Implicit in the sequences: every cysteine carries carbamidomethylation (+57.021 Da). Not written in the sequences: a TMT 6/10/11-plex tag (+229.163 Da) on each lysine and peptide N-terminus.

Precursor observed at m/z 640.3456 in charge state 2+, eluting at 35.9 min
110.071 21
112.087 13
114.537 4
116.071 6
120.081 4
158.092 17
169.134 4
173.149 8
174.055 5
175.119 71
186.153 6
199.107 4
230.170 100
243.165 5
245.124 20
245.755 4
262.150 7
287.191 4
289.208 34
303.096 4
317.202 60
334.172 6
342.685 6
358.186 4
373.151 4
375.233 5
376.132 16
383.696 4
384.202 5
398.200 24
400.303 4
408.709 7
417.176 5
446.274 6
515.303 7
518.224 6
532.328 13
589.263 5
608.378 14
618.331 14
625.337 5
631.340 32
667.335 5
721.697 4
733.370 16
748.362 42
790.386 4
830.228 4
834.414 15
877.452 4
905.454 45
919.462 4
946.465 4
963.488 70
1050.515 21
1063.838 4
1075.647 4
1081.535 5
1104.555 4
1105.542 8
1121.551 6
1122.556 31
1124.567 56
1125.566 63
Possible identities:
* SPTW[+31.9898]TALSR (confidence 90%)
Modified residues: dioxidation on W4
Chemical formula: C53[13C]4H91N14[15N]O18
Monoisotopic mass: 1278.6771 Da
Mass error: -0.4 ppm
Bonds covered: 7 of 8
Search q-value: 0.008
Source protein: Sodium/potassium-transporting ATPase subunit alpha-2 (Atp1a2, P06686)
Location: 413-421
Taxon: Rattus norvegicus
Measured neutral mass: 1278.677 Da
Order not shown by the fragments: P2-T3
Ion assignments: 112.087 [Imm-R-NH3] | 158.092 [y_1-NH3] | 175.119 [y_1] | 199.107 [internal PT] | 230.170 [cleaved tag] | 245.124 [y_2-NH3] | 262.150 [y_2] | 289.208 [a_1] | 317.202 [b_1] | 375.233 [y_3] | 417.176 [internal PTW[+31.9898]] | 446.274 [y_4] | 515.303 [b_3] | 518.224 [internal PTW[+31.9898]T] | 589.263 [internal PTW[+31.9898]TA] | 631.340 [prec-H2O++] | 733.370 [b_4] | 748.362 [y_6-NH3] | 834.414 [b_5] | 905.454 [b_6] | 946.465 [y_8-NH3] | 963.488 [y_8]

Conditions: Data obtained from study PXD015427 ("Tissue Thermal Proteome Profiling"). The biological material was derived from Rattus norvegicus. Protease used: trypsin. How were the spectra acquired? On Q Exactive, using HCD.